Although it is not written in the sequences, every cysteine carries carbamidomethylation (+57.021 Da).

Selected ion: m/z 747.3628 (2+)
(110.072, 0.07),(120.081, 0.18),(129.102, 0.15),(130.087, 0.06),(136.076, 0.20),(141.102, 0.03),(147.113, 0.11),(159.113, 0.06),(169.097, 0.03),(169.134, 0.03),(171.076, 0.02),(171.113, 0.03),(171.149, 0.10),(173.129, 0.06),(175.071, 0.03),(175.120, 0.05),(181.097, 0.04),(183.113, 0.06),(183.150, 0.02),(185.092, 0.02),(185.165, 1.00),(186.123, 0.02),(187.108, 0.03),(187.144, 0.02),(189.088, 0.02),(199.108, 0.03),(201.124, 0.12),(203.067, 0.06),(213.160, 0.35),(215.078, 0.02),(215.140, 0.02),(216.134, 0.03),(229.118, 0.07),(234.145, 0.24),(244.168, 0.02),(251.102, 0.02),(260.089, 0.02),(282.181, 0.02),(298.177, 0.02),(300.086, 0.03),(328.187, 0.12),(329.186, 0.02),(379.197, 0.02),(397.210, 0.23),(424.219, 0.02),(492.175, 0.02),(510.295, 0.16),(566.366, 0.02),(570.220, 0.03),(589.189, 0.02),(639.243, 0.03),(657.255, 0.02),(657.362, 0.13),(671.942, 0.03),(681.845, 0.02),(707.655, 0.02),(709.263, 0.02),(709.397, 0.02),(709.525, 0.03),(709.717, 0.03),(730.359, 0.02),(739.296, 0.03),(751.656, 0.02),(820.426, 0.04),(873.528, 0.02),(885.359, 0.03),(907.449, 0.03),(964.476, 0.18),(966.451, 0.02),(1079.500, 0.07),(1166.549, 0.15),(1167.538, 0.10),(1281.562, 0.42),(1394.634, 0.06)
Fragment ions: 147.11 y(1) +K, 234.15 y(2) +S, 397.21 y(3) +Y, 510.30 y(4) +I, 657.36 y(5) +F, 820.43 y(6) +Y, 907.45 y(7) +S, 964.48 y(8) +G, 1079.50 y(9) +D, 1166.55 y(10) +S, 1281.56 y(11) +D, 1394.63 y(12) +L, 213.16 b(2) +VL, 328.19 b(3) +D, 129.10 y(1)-18, 130.09 y(1)-17, 216.13 y(2)-18, 379.20 y(3)-18, 185.17 a(2), 175.07 DS-28 internal, 201.12 LD-28 internal, 203.07 DS internal, 229.12 LD internal, 251.10 SY internal, 260.09 SDG internal, 120.08 immonium F, 136.08 immonium Y
Matches:
1. VLDSDGSYFIYSK (prob. 99%)
Mods: none
Elemental formula: C69H100N14O23
Calculated mass: 1492.7086 Da
Precursor error: +1.7 ppm
Explained intensity: 74%
Bonds covered: 12 of 12
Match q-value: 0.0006
Cleavage: one end was not made by the enzyme
Order not shown by the fragments: none

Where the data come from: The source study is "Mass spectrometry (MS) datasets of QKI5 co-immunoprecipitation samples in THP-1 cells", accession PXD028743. Organism(s): Homo sapiens. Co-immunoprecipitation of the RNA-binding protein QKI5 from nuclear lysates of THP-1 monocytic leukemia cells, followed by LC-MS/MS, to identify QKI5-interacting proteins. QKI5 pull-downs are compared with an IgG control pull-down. Sample conditions: strain: THP-1; material: nuclear lysate; treatment: anti-QKI5 immunoprecipitation. The protease here was trypsin. Data were collected with HCD fragmentation on Q Exactive.